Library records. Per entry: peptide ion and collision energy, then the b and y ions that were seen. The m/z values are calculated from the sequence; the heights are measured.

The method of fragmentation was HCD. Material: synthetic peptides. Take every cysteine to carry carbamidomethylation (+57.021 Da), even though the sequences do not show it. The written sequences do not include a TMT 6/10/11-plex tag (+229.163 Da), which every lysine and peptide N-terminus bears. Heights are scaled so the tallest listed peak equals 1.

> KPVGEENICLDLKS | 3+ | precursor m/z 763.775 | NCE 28
-----
294.218;0.167 [b1++]
463.308;0.333 [y2]
485.310;0.167 [b5++]
549.832;0.333 [b6++]
576.392;0.500 [y3]
587.428;0.167 [b1]
606.853;1.000 [b7++]
663.395;1.000 [b8++]
691.419;0.667 [y4]
743.410;0.833 [b9++]
799.952;0.333 [b10++]
804.503;0.500 [y5]
857.466;0.667 [b11++]
964.534;0.667 [y6]
-----

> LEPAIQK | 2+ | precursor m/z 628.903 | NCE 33
-----
343.254;0.350 [b1]
376.276;0.230 [y1]
472.297;0.850 [b2]
504.334;0.230 [y2]
617.418;0.100 [y3]
640.387;0.110 [b4]
688.456;0.040 [y4]
753.471;0.140 [b5]
785.508;1.000 [y5]
881.529;0.040 [b6]
914.551;0.260 [y6]
-----

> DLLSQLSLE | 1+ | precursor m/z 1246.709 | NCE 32
-----
345.197;0.320 [b1]
458.281;0.560 [b2]
571.365;0.690 [b3]
658.397;0.430 [b4]
786.456;1.000 [b5]
899.540;0.740 [b6]
986.572;0.670 [b7]
1099.656;0.310 [b8]
-----